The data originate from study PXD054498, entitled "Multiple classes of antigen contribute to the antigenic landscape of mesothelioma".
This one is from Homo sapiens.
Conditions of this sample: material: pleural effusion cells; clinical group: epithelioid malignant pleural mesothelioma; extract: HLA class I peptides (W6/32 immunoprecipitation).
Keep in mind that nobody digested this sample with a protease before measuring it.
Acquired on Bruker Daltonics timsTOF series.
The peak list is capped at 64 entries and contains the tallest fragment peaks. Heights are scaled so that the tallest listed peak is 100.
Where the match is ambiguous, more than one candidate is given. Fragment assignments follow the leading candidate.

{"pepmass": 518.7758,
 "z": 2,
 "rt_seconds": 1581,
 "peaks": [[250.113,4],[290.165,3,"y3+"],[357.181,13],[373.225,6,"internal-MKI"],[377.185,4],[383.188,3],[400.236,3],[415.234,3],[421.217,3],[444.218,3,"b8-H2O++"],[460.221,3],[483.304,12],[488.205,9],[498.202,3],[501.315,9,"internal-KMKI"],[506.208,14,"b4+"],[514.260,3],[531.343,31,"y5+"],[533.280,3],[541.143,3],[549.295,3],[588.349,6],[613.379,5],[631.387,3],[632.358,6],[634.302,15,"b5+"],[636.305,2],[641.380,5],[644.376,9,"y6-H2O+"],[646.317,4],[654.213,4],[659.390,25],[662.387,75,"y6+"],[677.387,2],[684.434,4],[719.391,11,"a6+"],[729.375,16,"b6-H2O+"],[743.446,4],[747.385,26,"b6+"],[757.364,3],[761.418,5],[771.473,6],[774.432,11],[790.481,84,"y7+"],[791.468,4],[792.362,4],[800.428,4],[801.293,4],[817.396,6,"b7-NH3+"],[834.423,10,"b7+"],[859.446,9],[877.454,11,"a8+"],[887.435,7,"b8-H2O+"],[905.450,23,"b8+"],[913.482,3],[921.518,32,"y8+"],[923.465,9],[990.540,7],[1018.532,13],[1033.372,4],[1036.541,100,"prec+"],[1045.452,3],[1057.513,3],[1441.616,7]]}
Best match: DMKMKISAL
P(correct): 0.99
Mods: none
Calculated monoisotopic mass: 1035.5457 Da
Precursor mass error: -8.3 ppm
Share of listed intensity explained: 67%
Bonds covered: 8 of 8
From protein: Active breakpoint cluster region-related protein (ABR, Q12979)
Position in protein: 379-387
Precursor neutral mass: 1035.537 Da
Order not shown by the fragments: none